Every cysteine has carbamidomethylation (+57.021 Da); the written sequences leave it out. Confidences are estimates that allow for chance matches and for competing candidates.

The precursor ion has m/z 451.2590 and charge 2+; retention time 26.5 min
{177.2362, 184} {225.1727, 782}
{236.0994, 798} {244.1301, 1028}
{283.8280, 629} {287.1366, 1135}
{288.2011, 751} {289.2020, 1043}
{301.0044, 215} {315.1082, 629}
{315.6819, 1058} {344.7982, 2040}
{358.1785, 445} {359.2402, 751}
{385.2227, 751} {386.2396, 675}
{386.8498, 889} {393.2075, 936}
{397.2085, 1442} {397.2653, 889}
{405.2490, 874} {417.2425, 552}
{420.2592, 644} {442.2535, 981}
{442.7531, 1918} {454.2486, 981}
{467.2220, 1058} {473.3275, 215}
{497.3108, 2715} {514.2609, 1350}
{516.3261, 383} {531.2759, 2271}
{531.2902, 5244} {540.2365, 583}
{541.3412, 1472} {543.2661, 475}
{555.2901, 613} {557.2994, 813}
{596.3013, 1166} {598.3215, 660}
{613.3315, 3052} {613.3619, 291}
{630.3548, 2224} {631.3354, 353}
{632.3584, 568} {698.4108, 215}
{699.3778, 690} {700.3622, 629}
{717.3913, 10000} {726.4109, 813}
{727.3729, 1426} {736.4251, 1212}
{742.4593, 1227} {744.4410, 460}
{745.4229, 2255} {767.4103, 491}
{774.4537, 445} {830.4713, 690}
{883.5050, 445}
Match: ALSVNLER, 99%
Mods: none
Formula: C38H68N12O13
Calculated mass: 900.5029 Da
Matched intensity: 42%
Cleavages seen: 5 of 7
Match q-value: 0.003
From protein: Tetratricopeptide repeat protein (CCNA_00415, A0A0H3C4J4)
Residues: 260-267
Taxon: Caulobacter vibrioides
Residues the ladder does not order: L6-R8
Identified fragments: {"y2-NH3": 287.1366, "y5 2+": 315.6819, "y3": 417.2425, "prec-H2O 2+": 442.2535, "prec-NH3 2+": 442.7531, "y4-NH3": 514.2609, "y4": 531.2902, "y5-NH3": 613.3315, "y5": 630.3548, "y6-H2O": 699.3778, "y6-NH3": 700.3622, "y6": 717.3913, "y7": 830.4713}

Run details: The sample derives from Caulobacter vibrioides NA1000. Sample conditions: strain: NA1000; medium: PYE. The enzyme used for digestion was trypsin. The measurements were made on timsTOF Pro.